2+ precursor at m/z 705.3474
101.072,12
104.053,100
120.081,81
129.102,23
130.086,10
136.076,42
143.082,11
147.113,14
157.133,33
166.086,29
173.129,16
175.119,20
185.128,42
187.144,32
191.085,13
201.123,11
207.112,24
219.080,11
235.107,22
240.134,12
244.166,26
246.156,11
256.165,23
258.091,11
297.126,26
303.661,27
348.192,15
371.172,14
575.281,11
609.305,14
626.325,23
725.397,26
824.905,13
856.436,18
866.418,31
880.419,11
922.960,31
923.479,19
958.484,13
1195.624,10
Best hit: ALAAGGNAVMLGSMF - high
Share of listed intensity explained: 47% | Bonds covered: 7 of 14 | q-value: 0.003 | From protein: Inosine-5'-monophosphate dehydrogenase (guaB, A0AAX1K1D5) | Protein positions: 355-369 | Termini: one end was not made by the enzyme | Stretches of unproven order: A1-L2, A4-A8, L11-S13
Assigned peaks: 166.09 = y1, 297.13 = y2, 185.13 = b2, 256.17 = b3, 626.33 = b8, 725.40 = b9, 856.44 = b10, 157.13 = a2, 143.08 = internal AA, 191.09 = internal SM-CO, 219.08 = internal SM, 104.05 = imm(M), 120.08 = imm(F)

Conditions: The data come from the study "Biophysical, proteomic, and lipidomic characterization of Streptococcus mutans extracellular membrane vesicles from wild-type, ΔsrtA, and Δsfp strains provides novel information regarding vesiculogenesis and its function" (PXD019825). Sample species: Streptococcus mutans serotype C. Sample details: material: cytoplasmic membrane; medium: Terleckyj defined medium; genotype: wild type. The digestion used trypsin. What were the spectra measured on? Q Exactive HF.